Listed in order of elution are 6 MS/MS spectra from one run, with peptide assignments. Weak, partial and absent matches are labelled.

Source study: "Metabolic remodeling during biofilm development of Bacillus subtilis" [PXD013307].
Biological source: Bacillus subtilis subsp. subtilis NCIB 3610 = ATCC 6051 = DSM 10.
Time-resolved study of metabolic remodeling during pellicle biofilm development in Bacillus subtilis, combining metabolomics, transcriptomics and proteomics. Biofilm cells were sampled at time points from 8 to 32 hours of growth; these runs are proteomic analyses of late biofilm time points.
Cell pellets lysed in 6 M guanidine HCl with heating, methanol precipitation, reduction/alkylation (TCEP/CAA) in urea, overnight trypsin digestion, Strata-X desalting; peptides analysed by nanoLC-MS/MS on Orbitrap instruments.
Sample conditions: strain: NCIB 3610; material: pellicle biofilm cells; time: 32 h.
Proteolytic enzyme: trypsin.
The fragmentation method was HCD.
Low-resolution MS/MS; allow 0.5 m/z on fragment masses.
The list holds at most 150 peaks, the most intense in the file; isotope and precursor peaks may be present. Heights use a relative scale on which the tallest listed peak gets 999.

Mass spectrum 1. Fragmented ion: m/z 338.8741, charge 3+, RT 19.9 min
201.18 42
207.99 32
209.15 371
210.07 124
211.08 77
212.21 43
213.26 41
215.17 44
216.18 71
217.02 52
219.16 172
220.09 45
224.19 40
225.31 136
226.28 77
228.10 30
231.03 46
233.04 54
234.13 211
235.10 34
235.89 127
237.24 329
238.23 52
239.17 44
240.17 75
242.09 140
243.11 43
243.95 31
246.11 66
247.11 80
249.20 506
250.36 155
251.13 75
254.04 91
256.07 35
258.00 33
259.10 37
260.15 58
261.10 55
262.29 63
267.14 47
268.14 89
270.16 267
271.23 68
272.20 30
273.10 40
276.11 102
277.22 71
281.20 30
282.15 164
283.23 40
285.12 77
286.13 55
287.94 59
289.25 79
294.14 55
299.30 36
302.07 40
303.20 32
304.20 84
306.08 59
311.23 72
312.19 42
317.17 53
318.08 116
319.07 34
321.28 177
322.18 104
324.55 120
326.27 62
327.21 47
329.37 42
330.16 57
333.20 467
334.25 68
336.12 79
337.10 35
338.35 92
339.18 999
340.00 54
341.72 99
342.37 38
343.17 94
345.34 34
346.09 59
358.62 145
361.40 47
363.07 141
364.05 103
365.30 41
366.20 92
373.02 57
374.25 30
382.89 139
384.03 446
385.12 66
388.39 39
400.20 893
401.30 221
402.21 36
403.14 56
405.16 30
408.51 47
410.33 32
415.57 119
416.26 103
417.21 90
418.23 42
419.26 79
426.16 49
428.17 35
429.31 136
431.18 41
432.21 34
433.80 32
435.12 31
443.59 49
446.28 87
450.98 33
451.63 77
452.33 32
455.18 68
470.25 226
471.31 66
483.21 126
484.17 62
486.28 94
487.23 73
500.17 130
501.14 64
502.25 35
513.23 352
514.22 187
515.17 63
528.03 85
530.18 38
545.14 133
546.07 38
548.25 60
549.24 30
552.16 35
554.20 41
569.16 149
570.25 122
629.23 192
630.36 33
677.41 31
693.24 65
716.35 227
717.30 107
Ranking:
#1 KAVFVHVSK 80%
#2 other 20%
Measured neutral mass: 1013.600 Da
Identified fragments: 333.20 is y3+, 716.35 is y6+, 470.25 is y4+, 234.13 is y2+, 282.15 is b3-NH3+, 235.89 is y4++, 717.30 is y6+ 13C, 341.72 is b6++, 446.28 is b4+, 285.12 is y5++, 471.31 is y4+ 13C

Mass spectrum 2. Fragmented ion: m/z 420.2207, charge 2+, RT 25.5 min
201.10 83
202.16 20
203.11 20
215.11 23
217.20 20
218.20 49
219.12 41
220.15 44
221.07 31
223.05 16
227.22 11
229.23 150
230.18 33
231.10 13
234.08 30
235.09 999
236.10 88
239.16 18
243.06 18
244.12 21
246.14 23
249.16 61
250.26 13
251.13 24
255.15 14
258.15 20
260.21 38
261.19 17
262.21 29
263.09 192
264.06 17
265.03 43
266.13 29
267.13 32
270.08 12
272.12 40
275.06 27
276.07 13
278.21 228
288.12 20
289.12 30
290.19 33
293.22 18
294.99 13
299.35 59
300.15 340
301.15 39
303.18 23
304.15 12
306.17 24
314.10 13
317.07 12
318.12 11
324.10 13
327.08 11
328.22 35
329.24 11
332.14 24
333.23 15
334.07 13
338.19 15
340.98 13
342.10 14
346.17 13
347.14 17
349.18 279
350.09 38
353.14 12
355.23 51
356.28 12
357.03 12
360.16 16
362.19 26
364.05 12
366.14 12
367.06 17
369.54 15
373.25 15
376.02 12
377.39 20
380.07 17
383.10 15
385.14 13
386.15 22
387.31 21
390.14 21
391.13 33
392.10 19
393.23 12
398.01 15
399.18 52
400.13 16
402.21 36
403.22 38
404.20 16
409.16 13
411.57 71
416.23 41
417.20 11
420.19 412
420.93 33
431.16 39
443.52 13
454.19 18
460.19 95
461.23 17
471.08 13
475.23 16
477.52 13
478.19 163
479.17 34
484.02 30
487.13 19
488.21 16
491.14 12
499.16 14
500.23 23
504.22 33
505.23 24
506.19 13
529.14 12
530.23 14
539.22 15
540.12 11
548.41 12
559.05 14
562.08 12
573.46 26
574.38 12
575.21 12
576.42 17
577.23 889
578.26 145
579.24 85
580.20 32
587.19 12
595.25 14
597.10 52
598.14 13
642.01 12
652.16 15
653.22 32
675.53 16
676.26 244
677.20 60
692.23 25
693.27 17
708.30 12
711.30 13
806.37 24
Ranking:
#1 YVVEAMK 90%
Precursor mass error: +1.2 ppm; Explained intensity: 46%; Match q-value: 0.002; From protein: Phosphoglucosamine mutase (glmM, O34824); Organism: Bacillus subtilis; Measured neutral mass: 838.427 Da; Order taken from the database: M6-K7
Identified fragments: 235.09 is a2+, 577.23 is y5+, 349.18 is y3+, 676.26 is y6+, 278.21 is y2+, 263.09 is b2+, 478.19 is y4+, 578.26 is y5+ 13C, 460.19 is y4-H2O+, 677.20 is y6+ 13C, 350.09 is y3+ 13C, 479.17 is y4+ 13C, 362.19 is b3+, 332.14 is y3-NH3+, 461.23 is y4-H2O+ 13C

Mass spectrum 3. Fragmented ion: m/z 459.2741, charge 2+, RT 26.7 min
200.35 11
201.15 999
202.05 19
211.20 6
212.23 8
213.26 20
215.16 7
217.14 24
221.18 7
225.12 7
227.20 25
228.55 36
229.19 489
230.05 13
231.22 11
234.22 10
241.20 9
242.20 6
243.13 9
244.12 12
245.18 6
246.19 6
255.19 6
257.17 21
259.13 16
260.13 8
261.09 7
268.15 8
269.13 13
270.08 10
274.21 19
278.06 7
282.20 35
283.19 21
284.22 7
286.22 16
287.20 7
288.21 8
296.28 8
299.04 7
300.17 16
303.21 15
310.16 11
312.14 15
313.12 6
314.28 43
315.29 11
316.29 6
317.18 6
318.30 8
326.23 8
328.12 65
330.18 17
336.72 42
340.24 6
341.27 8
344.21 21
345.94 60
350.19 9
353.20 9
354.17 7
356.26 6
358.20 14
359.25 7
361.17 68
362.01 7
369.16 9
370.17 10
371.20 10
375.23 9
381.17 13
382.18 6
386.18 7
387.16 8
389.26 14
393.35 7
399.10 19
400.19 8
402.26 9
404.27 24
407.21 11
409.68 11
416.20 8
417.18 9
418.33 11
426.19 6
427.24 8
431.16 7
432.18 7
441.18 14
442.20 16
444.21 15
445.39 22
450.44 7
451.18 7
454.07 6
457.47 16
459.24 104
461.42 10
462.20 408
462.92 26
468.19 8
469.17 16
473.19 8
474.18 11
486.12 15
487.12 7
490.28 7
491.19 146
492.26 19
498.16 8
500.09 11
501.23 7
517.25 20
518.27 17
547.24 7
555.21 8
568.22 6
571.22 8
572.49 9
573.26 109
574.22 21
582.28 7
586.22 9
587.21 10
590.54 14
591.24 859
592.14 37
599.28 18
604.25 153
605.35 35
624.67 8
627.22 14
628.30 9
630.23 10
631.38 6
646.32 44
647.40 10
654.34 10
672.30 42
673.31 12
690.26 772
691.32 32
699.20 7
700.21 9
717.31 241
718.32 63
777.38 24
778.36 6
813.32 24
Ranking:
#1 TVILSTGAR 70%
#2 other 30%
Measured neutral mass: 916.534 Da
Identified fragments: 201.15 is b2+, 717.31 is y7+, 604.25 is y6+, 491.19 is y5+, 718.32 is y7+ 13C, 314.28 is b3+, 672.30 is b7+, 605.35 is y6+ 13C, 404.27 is y4+, 492.26 is y5+ 13C, 673.31 is b7+ 13C

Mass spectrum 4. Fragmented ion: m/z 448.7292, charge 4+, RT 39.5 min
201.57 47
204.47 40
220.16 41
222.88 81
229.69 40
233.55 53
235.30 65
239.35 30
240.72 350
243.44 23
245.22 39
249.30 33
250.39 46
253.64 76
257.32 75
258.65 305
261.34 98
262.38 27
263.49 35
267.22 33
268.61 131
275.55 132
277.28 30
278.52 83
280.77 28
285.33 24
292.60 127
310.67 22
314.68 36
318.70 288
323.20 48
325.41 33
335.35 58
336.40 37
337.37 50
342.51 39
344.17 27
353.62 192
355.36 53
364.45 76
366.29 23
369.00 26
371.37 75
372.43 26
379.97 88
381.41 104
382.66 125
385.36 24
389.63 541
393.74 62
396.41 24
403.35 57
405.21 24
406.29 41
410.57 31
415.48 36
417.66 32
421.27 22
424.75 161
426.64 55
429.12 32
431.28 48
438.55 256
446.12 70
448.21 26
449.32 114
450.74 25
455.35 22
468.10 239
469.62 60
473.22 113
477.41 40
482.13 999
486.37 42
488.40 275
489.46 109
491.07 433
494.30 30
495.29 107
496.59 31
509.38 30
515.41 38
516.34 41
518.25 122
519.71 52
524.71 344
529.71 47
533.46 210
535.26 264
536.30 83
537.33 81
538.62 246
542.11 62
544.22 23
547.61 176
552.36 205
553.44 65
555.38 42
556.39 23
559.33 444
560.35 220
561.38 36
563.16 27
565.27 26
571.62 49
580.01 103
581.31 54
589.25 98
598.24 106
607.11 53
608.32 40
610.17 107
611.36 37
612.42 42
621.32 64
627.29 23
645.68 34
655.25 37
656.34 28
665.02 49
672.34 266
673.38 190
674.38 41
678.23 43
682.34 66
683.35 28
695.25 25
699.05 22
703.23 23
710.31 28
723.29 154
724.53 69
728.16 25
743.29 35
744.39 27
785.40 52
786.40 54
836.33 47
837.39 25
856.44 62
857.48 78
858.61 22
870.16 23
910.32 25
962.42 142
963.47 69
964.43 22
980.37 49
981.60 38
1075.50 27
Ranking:
#1 TENTVQNMSLNDAVKK 75%
#2 EKIDIEHDLFNYQK 10%
#3 other 15%
The fragments do not clearly separate these candidates.
Measured neutral mass: 1790.888 Da
Identified fragments (top candidate): 292.60 is y8+++

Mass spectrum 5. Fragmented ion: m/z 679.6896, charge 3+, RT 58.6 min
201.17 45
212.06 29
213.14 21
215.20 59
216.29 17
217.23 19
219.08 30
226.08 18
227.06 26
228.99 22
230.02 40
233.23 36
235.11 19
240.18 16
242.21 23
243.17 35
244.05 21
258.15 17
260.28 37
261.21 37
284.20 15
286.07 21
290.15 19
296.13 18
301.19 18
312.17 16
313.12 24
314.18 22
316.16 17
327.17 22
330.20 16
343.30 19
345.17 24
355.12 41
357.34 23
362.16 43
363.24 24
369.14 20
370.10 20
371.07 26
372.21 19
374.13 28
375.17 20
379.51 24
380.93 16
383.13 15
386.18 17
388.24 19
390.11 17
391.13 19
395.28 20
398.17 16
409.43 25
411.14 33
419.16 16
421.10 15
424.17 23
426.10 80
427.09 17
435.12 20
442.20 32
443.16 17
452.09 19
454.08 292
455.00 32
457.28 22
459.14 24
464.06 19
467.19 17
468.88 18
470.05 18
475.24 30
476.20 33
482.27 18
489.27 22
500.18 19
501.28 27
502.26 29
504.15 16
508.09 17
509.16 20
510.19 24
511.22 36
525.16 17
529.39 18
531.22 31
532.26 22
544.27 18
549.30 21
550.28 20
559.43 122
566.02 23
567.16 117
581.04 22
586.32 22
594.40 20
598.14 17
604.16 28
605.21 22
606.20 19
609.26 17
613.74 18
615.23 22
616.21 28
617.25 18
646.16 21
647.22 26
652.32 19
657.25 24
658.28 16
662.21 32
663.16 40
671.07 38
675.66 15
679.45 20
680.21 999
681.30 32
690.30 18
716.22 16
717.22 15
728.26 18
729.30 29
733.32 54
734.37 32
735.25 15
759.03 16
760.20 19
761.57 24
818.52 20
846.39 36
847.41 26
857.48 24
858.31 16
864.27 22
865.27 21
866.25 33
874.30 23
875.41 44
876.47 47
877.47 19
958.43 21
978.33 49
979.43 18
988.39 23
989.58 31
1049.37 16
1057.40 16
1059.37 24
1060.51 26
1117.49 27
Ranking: no peptide assigned
Measured neutral mass: 2036.047 Da

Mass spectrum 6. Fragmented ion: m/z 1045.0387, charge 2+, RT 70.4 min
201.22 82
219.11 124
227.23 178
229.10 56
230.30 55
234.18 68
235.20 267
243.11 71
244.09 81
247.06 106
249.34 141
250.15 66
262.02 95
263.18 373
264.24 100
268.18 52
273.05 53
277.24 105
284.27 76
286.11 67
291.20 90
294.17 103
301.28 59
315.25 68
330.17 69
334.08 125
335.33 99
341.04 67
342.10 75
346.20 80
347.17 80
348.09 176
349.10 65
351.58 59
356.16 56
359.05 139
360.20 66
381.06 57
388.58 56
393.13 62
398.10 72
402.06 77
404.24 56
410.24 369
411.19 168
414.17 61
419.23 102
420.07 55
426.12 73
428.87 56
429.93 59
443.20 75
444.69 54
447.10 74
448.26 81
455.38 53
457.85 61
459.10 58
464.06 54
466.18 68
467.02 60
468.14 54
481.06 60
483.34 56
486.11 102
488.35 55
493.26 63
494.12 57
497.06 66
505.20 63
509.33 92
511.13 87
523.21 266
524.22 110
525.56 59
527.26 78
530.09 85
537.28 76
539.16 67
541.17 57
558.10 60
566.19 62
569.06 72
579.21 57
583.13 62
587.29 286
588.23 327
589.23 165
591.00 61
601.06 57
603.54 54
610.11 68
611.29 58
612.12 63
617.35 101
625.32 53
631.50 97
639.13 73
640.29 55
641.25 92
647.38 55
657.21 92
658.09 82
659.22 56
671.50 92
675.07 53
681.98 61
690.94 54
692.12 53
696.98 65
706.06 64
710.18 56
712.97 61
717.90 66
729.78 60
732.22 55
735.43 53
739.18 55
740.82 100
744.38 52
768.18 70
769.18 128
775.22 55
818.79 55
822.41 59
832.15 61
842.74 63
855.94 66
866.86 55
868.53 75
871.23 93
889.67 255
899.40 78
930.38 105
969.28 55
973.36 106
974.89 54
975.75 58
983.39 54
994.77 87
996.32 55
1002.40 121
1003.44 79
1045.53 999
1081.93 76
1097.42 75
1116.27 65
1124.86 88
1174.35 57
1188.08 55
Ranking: none found
Measured neutral mass: 2088.063 Da